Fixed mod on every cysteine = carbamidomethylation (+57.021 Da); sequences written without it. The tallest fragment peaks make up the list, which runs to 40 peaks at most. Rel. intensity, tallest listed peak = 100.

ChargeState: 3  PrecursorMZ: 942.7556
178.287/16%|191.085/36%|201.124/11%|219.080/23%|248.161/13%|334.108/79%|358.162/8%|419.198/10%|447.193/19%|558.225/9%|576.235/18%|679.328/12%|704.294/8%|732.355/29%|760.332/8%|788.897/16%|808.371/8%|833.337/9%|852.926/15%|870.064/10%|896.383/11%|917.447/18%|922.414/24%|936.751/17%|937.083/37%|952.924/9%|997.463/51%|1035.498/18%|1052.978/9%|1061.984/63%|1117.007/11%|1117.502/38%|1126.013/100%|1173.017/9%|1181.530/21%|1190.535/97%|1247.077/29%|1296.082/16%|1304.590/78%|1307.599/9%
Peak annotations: 191.085 [a2], 219.080 [b2], 248.161 [y2], 334.108 [b3], 358.162 [DLE internal], 419.198 [a4], 447.193 [b4], 558.225 [b5-H2O], 576.235 [b5], 679.328 [y6], 704.294 [b6], 732.355 [y12++], 760.332 [b12++], 788.897 [y13++], 808.371 [y7], 833.337 [b7], 852.926 [y14++], 870.064 [y21+++], 896.383 [b14++], 917.447 [y15++], 922.414 [y8], 936.751 [precursor-H2O+++], 937.083 [precursor-NH3+++], 952.924 [b15++], 997.463 [y16++], 1035.498 [y9], 1052.978 [y17-H2O++], 1061.984 [y17++], 1117.007 [y18-H2O++], 1117.502 [y18-NH3++], 1126.013 [y18++], 1173.017 [b19-H2O++], 1181.530 [y19-H2O++], 1190.535 [y19++], 1247.077 [y20++], 1296.082 [y21-NH3++], 1304.590 [y21++], 1307.599 [y11]
Putative peptide: SMDLEQECEQLRE(+14.02)ELNETNSETK (low); else SMDLEQECEQLREE(+14.02)LNETNSETK (low)
Neutral mass: 2825.245 Da

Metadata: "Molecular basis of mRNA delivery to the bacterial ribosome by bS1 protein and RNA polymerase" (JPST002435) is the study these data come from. Organism: Escherichia coli. Sample details: fraction: peptide SEC fraction 8. The protease here was trypsin. Fragment spectra were generated by HCD and measured on Orbitrap Fusion Lumos.